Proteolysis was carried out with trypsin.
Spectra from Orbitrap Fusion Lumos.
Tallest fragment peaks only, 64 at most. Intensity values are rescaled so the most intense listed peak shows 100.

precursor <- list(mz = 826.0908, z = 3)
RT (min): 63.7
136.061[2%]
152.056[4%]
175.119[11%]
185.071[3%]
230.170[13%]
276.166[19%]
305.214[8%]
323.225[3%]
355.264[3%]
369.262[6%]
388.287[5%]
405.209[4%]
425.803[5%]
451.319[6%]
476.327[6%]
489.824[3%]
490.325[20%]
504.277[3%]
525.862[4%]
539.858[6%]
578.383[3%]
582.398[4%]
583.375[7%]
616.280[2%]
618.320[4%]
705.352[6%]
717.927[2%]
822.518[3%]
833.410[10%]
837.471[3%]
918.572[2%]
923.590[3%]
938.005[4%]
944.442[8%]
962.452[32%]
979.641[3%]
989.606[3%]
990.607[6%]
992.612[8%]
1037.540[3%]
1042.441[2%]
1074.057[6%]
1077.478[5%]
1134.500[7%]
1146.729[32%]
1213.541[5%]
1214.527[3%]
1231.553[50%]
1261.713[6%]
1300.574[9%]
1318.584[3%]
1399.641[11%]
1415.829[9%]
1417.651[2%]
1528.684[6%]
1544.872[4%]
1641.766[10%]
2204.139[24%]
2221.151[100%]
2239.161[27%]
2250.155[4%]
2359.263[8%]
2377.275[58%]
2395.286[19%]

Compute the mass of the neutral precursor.
From (m/z − 1.00728) × 3 we get 2475.251 Da.

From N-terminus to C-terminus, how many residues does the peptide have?
A total of 16 residues.

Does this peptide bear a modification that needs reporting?
Yes, record a TMTpro tag on the N-terminus, a TMTpro tag on K1 and phosphorylation on S5.

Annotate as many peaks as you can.
175.119: y1 | 276.166: y2 | 305.214: tag ion | 369.262: b1++ | 405.209: y3 | 425.803: b2++ | 490.325: b3++ | 504.277: y4 | 539.858: b4++ | 616.280: y11++ | 618.320: y5 | 705.352: y6 | 833.410: y7 | 837.471: b10-H3PO4++ | 938.005: b12-H3PO4++ | 944.442: y8-H2O | 962.452: y8 | 979.641: b3 | 1077.478: y9 | 1134.500: y10 | 1213.541: y11-H2O | 1214.527: y11-NH3 | 1231.553: y11 | 1300.574: y12-H3PO4 | 1399.641: y13-H3PO4 | 1528.684: y14-H3PO4 | 1641.766: y15-H3PO4

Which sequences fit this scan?
[TMTpro]-K[TMTpro]LEVS[Phospho]PGDEQSNVETR
Probability correct: 99%